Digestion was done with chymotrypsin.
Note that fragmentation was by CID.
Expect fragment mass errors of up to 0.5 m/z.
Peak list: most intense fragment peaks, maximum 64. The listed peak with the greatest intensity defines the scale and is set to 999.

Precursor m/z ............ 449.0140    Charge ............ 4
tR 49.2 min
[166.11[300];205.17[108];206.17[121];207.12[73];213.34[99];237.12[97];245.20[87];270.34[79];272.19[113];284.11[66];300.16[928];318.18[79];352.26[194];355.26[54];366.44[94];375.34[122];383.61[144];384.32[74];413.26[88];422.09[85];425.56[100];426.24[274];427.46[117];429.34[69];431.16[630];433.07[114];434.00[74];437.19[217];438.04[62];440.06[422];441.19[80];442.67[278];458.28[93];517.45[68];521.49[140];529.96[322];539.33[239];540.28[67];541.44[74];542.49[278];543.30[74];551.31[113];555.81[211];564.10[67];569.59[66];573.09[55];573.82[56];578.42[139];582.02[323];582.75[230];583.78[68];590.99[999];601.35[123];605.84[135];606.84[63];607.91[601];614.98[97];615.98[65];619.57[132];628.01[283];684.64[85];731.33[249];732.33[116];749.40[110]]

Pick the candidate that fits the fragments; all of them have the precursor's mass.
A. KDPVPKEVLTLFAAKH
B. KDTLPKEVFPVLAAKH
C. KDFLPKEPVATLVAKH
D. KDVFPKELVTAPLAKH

Select B (KDTLPKEVFPVLAAKH).

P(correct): 99%
Peak identities:
mz,ion
270.34,y5 2+
284.11,y2
355.26,y3
426.24,y4
458.28,b4
529.96,b9 2+
539.33,y5
540.28,y5 M+1
555.81,y10 2+ or y15 3+
578.42,b10 2+
628.01,b11 2+
684.64,b12 2+